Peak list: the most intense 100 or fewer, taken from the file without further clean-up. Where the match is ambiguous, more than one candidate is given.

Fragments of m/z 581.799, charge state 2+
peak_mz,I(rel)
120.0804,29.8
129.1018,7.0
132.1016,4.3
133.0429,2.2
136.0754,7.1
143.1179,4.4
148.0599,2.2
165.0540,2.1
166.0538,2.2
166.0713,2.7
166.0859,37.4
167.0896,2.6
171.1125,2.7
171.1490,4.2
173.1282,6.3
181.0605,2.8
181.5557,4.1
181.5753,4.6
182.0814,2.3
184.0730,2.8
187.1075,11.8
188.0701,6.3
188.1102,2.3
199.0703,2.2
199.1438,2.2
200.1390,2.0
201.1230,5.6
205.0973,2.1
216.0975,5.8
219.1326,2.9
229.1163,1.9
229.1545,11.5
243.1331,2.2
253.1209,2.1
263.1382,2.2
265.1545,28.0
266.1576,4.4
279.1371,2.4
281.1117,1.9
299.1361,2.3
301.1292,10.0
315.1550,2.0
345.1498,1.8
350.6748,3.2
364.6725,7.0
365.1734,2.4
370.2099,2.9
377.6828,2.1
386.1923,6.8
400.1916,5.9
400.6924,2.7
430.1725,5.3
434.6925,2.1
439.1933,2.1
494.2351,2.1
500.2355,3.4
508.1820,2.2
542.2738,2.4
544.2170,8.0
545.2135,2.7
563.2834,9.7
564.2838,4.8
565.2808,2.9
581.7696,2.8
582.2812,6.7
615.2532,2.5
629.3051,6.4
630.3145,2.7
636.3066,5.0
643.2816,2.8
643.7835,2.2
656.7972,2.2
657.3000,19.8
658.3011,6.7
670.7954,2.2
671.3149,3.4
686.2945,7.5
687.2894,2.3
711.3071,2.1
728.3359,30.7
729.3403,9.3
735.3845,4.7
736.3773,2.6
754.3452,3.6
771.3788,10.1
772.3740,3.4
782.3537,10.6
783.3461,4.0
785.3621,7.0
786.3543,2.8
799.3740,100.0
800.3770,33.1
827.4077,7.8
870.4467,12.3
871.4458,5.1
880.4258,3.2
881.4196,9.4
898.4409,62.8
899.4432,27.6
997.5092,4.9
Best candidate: YHENIAAVVF 0.99
Formula: C55H79N13O15 | Matched intensity: 69% | Bond coverage: 8 of 9 | Protein's organism: Homo sapiens | Observed mass: 1161.583 Da | Termini: one end was not made by the enzyme | Order not shown by the fragments: Y1-H2
What each peak is: 120.0804 = Imm-F, 136.0754 = Imm-Y, 143.1179 = internal AV-CO, 166.0859 = y1, 167.0896 = y1 isotope, 171.1125 = internal AV, 171.1490 = internal VV-CO, 199.1438 = internal VV, 265.1545 = y2, 266.1576 = y2 isotope, 301.1292 = b2, 364.6725 = b6(2+), 365.1734 = b6(2+) isotope, 370.2099 = internal NIAA, 400.1916 = b7(2+), 400.6924 = b7(2+) isotope, 430.1725 = b3, 494.2351 = internal HENI, 544.2170 = b4, 629.3051 = a5, 657.3000 = b5, 658.3011 = b5 isotope, 711.3071 = b6-NH3, 728.3359 = b6, 729.3403 = b6 isotope, 771.3788 = a7, 782.3537 = b7-NH3, 799.3740 = b7, 800.3770 = b7 isotope, 870.4467 = a8, 871.4458 = a8 isotope, 880.4258 = b8-H2O, 881.4196 = b8-NH3, 898.4409 = b8, 899.4432 = b8 isotope, 997.5092 = b9

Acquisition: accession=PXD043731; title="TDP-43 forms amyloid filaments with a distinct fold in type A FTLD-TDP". The sample analysed here came from Homo sapiens. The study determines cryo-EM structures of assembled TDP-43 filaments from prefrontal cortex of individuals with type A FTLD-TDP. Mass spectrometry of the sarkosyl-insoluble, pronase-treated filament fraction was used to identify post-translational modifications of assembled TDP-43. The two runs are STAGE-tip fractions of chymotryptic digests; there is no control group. Digestion: chymotrypsin. The spectra come from Orbitrap Eclipse, and fragmentation was by HCD.